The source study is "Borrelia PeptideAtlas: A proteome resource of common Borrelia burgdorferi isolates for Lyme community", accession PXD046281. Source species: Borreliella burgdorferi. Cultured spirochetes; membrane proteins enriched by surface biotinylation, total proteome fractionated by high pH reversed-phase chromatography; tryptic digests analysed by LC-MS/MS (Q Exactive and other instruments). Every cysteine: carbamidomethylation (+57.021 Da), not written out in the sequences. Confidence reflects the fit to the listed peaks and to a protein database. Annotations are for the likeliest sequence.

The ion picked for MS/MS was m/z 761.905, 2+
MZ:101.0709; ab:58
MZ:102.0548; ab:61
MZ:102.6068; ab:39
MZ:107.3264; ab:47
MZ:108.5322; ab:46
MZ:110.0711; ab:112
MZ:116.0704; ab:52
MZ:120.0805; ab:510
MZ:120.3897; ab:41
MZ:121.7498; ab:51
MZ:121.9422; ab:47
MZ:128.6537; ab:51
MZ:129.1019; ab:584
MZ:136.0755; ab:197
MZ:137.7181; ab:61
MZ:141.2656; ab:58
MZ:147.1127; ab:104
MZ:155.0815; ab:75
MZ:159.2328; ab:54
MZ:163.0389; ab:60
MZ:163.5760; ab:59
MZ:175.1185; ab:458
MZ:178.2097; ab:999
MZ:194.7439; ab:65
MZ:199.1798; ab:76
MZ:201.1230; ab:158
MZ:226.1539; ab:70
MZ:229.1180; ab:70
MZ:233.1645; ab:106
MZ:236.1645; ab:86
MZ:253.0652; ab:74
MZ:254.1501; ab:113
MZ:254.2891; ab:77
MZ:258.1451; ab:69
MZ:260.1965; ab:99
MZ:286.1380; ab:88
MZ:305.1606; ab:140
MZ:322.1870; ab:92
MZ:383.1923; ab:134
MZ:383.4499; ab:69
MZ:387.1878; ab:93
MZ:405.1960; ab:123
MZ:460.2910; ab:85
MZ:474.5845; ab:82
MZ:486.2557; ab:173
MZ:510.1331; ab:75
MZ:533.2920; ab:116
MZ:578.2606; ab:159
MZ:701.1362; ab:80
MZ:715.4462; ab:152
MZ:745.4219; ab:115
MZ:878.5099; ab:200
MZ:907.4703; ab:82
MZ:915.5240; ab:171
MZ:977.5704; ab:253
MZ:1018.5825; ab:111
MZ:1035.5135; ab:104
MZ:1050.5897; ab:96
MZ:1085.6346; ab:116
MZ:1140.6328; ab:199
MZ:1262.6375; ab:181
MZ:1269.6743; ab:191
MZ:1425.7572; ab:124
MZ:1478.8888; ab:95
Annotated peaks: nothing assigned
Proposed peptide: none found